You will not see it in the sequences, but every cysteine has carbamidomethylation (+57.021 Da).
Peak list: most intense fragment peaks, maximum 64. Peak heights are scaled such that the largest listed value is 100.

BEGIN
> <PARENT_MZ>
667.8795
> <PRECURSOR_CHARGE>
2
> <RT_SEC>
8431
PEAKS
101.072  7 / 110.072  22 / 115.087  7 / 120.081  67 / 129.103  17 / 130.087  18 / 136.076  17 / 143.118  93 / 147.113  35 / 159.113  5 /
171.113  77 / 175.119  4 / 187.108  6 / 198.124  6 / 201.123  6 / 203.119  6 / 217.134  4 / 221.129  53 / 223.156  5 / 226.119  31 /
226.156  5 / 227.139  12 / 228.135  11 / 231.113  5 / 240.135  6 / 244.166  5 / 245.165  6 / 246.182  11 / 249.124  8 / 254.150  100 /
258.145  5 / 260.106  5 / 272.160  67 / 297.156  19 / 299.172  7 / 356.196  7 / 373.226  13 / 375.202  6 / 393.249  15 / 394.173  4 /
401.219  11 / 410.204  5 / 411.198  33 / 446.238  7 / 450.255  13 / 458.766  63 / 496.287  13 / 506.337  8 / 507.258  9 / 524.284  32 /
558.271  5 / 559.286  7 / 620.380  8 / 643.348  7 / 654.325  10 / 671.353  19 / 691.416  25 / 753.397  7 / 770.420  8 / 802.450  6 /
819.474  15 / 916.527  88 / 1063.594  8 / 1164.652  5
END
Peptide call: GITFPQANIFVK (high, 99%)
Mods: none | Elemental formula: C64H99N15O16 | Explained intensity: 82% | Bond coverage: 10 of 11 | Species: Caenorhabditis elegans | Order not fixed by the main ion series: G1-I2
Peak labels: Q immonium at 101.072; F immonium at 120.081; y1-H2O at 129.103; y1-NH3 at 130.087; a2 at 143.118; y1 at 147.113; b2 at 171.113; int PQ-CO at 198.124; int TF-CO at 221.129; int PQ at 226.119; int NI at 228.135; int TF-H2O at 231.113; a3 at 244.166; y2 at 246.182; int TF at 249.124; b3-H2O at 254.150; b3 at 272.160; int PQA at 297.156; int ANI at 299.172; int NIF at 375.202; y3 at 393.249; b4-H2O at 401.219; int PQAN at 411.198; int ANIF at 446.238; y8-NH3²⁺ at 450.255; y8²⁺ at 458.766; y4 at 506.337; int PQANI at 524.284; y5 at 620.380; int PQANIF at 671.353; y6 at 691.416; y7-NH3 at 802.450; y7 at 819.474; y8 at 916.527; y9 at 1063.594; y10 at 1164.652

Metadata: The study's record names Caenorhabditis elegans and Homo sapiens. Proteolysis: trypsin. The measurements used Q Exactive HF as the mass spectrometer and HCD for fragmentation.